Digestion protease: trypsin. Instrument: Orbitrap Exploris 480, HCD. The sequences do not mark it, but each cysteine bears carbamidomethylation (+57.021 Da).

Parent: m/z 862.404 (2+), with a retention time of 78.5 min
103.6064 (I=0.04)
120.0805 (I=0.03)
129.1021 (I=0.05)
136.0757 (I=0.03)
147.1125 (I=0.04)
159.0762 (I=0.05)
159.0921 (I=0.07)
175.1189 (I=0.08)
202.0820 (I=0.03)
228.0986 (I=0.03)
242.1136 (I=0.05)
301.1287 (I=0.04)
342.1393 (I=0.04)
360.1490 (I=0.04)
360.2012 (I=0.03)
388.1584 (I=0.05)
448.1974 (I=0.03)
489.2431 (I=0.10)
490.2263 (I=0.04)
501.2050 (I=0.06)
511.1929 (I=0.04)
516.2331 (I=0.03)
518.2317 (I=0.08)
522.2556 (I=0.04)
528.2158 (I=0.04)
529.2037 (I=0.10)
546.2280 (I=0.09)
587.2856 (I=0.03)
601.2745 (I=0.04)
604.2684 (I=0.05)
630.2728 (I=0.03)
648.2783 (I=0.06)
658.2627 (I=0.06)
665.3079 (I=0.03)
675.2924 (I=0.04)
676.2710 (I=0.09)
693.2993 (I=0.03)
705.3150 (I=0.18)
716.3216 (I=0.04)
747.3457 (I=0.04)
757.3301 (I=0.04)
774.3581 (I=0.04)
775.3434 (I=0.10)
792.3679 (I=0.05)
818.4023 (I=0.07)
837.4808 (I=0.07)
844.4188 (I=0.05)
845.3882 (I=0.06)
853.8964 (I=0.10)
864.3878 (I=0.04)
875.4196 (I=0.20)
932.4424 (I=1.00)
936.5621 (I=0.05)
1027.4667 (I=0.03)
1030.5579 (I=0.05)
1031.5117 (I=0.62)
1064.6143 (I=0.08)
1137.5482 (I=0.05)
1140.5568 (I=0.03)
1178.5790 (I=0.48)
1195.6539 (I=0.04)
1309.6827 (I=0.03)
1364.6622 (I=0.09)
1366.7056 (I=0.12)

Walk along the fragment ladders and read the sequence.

Converting the precursor at m/z 862.404 (2+) to neutral mass gives 1722.793 Da.

y ladder, starting at 19.018 for water plus a proton, read from the C-terminus:
y1 175.1189: +156.1011 = R
y3 360.2012: +185.0823 = possibly A + N, or G + Q
y4 489.2431: +129.0419 = E
y5 604.2684: +115.0253 = D
y6 705.3150: +101.0466 = T
y7 818.4023: +113.0873 = L/I
y8 875.4196: +57.0173 = G
y9 932.4424: +57.0228 = G
y10 1031.5117: +99.0693 = V
y11 1178.5790: +147.0673 = F
y12 1364.6622: +186.0832 = W
Delta mass, final y ion to intact peptide (MH+): 359.14 = an unresolved gap

The b series goes from the N-terminus, and its starting value is a proton (1.007):
b2 159.0762: +158.0689 = possibly A + S, or G + T
b4 360.1490: +201.0728 = possibly N + S
b5 546.2280: +186.0790 = W
b6 693.2993: +147.0713 = F
b7 792.3679: +99.0686 = V

Result: [gap 158.0689][gap 201.0728]WFVGGLTDE[gap 185.0823]R, incomplete where a mass is shown. L is written for L/I.

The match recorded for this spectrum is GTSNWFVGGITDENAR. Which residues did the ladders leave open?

The gap of 158.0689 is GT, calculated 158.069.
The gap of 201.0728 is SN, calculated 201.075.
The gap of 185.0823 is NA, calculated 185.080.
Peptide mass: 1722.796 Da (calculated).

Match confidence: 99%
Annotation: [(120.0805, "imm F"), (159.0762, "b2"), (159.0921, "imm W"), (175.1189, "y1"), (202.0820, "internal SN"), (228.0986, "b3-H2O"), (301.1287, "internal NW"), (342.1393, "b4-H2O"), (360.1490, "b4"), (360.2012, "y3"), (388.1584, "internal SNW"), (448.1974, "internal NWF"), (489.2431, "y4"), (518.2317, "a5"), (528.2158, "b5-H2O"), (529.2037, "b5-NH3"), (546.2280, "b5"), (604.2684, "y5"), (665.3079, "a6"), (675.2924, "b6-H2O"), (676.2710, "b6-NH3"), (693.2993, "b6"), (705.3150, "y6"), (774.3581, "b7-H2O"), (775.3434, "b7-NH3"), (792.3679, "b7"), (818.4023, "y7"), (853.8964, "precursor-NH3²⁺"), (875.4196, "y8"), (932.4424, "y9"), (1031.5117, "y10"), (1178.5790, "y11"), (1364.6622, "y12")]
Probable co-eluting peptide: ASTVGNMQVYSVIVTR (2+, m/z 862.95): y7 837.4808, y9 1064.6143, y10 1195.6539, y12 1366.7056